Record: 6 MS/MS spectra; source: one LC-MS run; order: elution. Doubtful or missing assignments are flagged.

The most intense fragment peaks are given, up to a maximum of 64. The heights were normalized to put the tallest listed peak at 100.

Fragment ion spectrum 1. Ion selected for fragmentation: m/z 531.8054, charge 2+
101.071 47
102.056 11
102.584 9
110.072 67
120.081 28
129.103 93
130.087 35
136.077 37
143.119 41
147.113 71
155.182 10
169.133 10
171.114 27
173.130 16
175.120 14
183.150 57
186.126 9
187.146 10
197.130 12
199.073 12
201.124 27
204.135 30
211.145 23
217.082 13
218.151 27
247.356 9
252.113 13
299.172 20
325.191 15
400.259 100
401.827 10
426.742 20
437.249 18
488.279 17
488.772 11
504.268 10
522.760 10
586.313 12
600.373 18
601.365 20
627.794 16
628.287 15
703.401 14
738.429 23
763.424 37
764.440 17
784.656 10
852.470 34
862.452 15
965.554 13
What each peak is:
- y(1), 147.11
- y(2), 218.15
- y(5), 488.28
- y(6), 601.37
- y(7), 738.43
- y(8), 852.47
- y(8)++, 426.74
- y(9), 965.55
- b(2), 211.15
- b(3), 325.19
- b(6), 703.40
- y(1)-H2O, 129.10
- y(1)-NH3, 130.09
- y(2)-NH3, 201.12
- a(2), 183.15
- immonium Q, 101.07
- immonium H, 110.07
Possible identities:
- PLNHLQAAAK	0.99
Mods: none | Protein's organism: Saccharomyces cerevisiae | Residues whose order the peaks leave open: none

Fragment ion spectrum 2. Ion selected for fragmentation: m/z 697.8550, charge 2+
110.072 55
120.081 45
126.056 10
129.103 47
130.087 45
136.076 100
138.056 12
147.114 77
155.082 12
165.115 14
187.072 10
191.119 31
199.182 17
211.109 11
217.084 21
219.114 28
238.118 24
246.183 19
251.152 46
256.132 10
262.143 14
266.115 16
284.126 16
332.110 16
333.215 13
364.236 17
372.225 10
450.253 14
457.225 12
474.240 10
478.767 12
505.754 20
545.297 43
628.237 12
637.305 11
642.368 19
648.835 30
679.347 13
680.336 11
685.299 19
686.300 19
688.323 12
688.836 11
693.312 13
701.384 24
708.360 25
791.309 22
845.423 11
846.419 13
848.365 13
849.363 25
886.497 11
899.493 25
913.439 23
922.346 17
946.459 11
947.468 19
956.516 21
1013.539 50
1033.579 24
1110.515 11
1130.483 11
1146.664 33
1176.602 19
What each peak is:
- y(1), 147.11
- y(2), 246.18
- y(8), 899.49
- y(8)++, 450.25
- y(9), 956.52
- y(9)++, 478.77
- y(10), 1013.54
- y(11), 1176.60
- b(2), 219.11
- y(1)-H2O, 129.10
- y(1)-NH3, 130.09
- a(2), 191.12
- immonium F, 120.08
- immonium Y, 136.08
Possible identities:
- FAYGGPNSQQVVK	0.99
Mods: none | Protein's organism: Saccharomyces cerevisiae | Residues whose order the peaks leave open: F1-A2, P6-V11

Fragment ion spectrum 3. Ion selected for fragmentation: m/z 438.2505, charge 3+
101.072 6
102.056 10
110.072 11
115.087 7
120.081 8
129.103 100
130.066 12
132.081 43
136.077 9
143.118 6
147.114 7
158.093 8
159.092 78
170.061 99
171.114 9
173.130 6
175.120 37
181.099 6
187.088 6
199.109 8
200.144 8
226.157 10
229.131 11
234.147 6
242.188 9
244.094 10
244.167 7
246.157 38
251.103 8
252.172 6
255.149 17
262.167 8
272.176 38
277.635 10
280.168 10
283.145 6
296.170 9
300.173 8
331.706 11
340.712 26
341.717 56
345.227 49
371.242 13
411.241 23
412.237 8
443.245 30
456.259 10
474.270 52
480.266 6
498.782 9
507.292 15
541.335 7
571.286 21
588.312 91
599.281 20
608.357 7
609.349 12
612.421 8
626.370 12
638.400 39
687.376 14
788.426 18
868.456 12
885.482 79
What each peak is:
- y(1), 175.12
- y(2), 246.16
- y(3), 345.23
- y(4), 474.27
- y(5), 588.31
- y(6), 687.38
- y(7), 788.43
- y(8), 885.48
- y(8)++, 443.25
- y(9)++, 507.29
- b(2), 300.17
- b(5), 626.37
- y(1)-NH3, 158.09
- y(2)-NH3, 229.13
- y(4)-H2O, 456.26
- y(5)-NH3, 571.29
- y(8)-NH3, 868.46
- y(9)-NH3++, 498.78
- b(3)-NH3, 411.24
- b(5)-H2O, 608.36
- b(5)-NH3, 609.35
- a(2), 272.18
- internal VA-CO, 143.12
- internal VA, 171.11
- internal PT-H2O, 181.10
- internal PT, 199.11
- internal KP, 226.16
- internal LK, 242.19
- internal NE, 244.09
- immonium E, 102.06
- immonium W, 159.09
Possible identities:
- WLKPTVNEVAR	0.99
Mods: none | Protein's organism: Saccharomyces cerevisiae | Residues whose order the peaks leave open: W1-L2

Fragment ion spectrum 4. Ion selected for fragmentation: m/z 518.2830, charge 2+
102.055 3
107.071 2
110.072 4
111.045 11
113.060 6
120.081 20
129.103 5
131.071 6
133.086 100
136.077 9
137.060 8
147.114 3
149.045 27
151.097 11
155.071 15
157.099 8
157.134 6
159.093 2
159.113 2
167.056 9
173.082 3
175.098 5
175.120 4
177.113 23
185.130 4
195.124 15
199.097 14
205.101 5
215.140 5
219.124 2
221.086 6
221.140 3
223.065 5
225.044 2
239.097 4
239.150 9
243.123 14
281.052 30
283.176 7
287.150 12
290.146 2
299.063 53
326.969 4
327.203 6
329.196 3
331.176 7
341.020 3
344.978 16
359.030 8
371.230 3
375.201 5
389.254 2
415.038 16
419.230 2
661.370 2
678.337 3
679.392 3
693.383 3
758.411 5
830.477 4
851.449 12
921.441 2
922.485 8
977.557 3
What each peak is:
- y(1), 175.12
- y(7), 851.45
- y(8), 922.49
- b(2), 185.13
- a(2), 157.13
- immonium F, 120.08
Possible identities:
- LAGDLLFMR	0.55
- none of these	0.45

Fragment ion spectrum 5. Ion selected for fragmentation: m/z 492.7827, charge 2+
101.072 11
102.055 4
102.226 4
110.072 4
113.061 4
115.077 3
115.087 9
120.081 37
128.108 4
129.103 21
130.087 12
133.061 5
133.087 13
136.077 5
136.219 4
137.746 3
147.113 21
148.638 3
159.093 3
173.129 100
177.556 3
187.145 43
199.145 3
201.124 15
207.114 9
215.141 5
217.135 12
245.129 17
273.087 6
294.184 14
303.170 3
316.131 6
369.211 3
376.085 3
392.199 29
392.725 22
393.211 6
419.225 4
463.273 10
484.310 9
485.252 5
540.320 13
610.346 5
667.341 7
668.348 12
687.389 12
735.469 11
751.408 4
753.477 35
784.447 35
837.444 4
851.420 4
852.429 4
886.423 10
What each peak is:
- y(1), 147.11
- y(2), 294.18
- y(4), 540.32
- y(5), 687.39
- y(6), 784.45
- y(6)++, 392.73
- b(2), 201.12
- y(1)-H2O, 129.10
- y(1)-NH3, 130.09
- a(2), 173.13
- internal PF-CO, 217.14
- internal PF, 245.13
- internal PFF, 392.20
- immonium F, 120.08
Possible identities:
- TVPFFVFK	0.99
Mods: none | Protein's organism: Saccharomyces cerevisiae | Residues whose order the peaks leave open: T1-V2, F5-V6

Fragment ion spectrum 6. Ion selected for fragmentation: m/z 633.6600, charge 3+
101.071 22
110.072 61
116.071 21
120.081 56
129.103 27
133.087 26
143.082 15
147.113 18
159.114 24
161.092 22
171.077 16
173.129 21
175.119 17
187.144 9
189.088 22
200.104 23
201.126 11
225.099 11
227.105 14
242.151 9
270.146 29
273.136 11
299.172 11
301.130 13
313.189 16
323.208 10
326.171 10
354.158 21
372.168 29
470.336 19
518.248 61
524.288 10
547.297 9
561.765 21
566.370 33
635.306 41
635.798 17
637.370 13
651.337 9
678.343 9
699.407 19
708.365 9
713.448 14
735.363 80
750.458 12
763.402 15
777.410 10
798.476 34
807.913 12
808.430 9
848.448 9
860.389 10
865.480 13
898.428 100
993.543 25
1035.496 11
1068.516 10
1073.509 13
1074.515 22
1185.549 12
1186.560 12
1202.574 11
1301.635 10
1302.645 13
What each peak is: no assignments
Possible identities: unassigned

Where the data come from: The sample was sourced from Saccharomyces cerevisiae. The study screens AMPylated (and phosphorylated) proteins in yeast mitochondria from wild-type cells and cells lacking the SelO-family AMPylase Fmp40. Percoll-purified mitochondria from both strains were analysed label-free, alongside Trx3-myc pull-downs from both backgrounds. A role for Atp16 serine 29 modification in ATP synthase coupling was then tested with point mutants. The sample: material: mitochondria; method: Orbitrap Exploris 480, DDA positive mode. The digesting enzyme was trypsin.